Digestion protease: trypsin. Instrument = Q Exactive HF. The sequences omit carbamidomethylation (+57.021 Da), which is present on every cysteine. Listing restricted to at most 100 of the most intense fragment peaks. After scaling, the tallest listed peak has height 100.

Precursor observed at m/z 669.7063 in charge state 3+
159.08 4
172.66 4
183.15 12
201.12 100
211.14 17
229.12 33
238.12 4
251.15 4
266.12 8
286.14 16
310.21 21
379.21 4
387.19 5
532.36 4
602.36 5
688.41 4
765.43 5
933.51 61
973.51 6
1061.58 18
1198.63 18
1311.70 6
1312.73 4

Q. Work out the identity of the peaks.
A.
m/z 602.36: y5+
m/z 765.43: y6+
m/z 933.51: y8+
m/z 1061.58: y9+
m/z 1198.63: y10+
m/z 1311.70: y11+
m/z 229.12: b2+
m/z 286.14: b3+
m/z 387.19: b4+
m/z 201.12: a2+
m/z 159.08: int. GT
m/z 183.15: int. PL-CO
m/z 211.14: int. PL
m/z 251.15: int. IH
m/z 266.12: int. HQ
m/z 310.21: int. PLV
m/z 379.21: int. IHQ
m/z 688.41: int. PLVIHQ

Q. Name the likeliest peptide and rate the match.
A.
1. DLGTPLVIHQPAYSILNR: high, 99%

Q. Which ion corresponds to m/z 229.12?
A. m/z 229.12 is b2+: the first 2 residues (DL), charge 1+.

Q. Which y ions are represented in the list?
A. y5, y6, y8, y9, y10 and y11.

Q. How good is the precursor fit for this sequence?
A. Theory gives m/z 669.7056; the error is then +1.1 ppm.

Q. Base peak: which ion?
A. Peak at m/z 201.12, assigned a2+: the first 2 residues (DL), charge 1+, minus CO.